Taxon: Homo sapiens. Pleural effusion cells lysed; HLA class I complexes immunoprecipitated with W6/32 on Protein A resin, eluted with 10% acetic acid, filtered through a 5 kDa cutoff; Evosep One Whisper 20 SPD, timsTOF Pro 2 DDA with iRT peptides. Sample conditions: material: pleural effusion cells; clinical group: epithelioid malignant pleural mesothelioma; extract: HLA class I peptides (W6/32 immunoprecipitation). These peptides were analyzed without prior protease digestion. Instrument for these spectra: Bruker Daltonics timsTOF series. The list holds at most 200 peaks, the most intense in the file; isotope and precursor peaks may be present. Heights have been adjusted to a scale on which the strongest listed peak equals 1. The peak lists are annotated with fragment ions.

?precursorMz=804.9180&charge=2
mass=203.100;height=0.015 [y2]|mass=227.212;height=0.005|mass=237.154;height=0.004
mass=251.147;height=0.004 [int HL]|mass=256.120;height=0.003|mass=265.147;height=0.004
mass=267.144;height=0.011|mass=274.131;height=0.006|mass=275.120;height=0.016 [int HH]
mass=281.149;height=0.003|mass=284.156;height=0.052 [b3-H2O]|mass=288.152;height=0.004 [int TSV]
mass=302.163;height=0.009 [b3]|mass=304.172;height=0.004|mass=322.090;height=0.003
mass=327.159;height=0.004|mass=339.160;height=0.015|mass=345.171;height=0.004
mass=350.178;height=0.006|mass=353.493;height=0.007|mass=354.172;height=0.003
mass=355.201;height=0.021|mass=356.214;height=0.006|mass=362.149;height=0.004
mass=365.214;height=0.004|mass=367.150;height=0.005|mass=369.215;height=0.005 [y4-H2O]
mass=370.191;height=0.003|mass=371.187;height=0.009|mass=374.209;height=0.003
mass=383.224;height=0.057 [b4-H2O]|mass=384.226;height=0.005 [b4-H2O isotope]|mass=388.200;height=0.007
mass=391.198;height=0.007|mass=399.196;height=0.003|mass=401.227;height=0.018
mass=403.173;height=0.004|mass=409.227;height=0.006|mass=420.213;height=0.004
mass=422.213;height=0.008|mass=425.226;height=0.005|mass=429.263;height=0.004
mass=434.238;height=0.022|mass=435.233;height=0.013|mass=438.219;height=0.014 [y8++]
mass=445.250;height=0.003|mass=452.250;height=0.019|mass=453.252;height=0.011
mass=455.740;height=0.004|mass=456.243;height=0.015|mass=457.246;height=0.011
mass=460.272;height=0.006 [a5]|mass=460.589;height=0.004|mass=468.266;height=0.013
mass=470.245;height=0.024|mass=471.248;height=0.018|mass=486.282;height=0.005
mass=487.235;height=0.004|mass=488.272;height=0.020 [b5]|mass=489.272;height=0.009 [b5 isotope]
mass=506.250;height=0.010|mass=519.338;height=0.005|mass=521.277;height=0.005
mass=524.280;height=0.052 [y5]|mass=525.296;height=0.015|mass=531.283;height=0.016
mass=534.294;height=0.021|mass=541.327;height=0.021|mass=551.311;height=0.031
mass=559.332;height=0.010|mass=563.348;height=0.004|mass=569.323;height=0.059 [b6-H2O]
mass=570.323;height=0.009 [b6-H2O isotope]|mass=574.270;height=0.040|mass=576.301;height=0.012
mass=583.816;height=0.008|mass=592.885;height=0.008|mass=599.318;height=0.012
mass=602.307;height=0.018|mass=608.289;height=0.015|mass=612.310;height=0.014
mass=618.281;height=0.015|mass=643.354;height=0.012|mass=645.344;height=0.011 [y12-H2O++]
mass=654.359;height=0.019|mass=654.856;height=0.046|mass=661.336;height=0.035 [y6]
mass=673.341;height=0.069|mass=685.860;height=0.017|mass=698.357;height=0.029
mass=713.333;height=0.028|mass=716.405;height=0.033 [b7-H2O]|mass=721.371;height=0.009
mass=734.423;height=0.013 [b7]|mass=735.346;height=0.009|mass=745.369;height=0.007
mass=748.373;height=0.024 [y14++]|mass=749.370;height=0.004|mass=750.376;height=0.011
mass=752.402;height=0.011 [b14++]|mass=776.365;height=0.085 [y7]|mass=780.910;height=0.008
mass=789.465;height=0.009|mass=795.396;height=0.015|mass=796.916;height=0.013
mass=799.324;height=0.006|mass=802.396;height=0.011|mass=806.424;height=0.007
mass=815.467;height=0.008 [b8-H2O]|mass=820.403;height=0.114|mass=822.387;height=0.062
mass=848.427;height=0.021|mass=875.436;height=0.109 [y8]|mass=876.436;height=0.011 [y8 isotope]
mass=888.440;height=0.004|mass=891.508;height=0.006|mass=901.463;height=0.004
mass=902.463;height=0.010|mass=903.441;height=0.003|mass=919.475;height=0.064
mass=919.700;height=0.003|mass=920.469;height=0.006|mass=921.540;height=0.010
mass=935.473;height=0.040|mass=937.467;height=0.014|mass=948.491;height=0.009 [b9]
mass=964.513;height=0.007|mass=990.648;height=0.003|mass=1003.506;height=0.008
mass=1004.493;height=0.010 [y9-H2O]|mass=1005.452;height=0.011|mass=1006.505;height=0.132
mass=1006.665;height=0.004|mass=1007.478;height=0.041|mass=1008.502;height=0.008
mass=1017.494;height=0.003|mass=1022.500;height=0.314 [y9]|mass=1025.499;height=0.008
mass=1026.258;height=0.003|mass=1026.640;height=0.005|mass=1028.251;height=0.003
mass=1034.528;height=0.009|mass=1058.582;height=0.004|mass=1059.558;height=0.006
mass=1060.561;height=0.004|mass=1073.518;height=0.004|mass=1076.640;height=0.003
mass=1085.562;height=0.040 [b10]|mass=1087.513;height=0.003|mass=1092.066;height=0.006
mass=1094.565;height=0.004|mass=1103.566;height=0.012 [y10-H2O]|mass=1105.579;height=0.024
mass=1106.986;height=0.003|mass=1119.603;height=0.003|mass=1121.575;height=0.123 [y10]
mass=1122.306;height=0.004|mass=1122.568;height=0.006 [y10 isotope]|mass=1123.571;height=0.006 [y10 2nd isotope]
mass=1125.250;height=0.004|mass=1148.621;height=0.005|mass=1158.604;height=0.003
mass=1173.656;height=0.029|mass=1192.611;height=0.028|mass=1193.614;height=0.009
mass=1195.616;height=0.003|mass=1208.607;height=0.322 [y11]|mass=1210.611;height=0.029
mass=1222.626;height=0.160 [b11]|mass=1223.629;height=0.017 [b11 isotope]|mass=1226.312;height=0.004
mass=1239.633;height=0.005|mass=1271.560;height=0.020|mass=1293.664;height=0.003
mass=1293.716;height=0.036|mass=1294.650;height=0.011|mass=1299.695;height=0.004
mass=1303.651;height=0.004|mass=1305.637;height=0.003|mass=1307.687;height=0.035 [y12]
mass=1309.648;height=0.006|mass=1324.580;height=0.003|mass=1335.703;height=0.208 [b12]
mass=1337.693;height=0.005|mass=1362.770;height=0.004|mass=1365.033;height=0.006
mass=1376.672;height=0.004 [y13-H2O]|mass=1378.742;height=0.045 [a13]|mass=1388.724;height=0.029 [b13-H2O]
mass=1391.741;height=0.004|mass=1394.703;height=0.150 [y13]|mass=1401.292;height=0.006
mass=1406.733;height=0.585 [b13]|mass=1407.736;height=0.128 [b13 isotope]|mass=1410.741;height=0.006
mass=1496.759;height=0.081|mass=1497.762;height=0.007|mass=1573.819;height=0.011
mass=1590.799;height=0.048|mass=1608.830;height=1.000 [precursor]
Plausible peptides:
- LTSVSVFVDHHLAPS (confidence 99%)
Modifications: none | Formula: C73H113N19O22 | Mass error: -5.8 ppm | Intensity explained: 66% | Bonds covered: 14 of 14 | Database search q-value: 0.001 | Observed mass: 1607.821 Da | Order taken from the database: none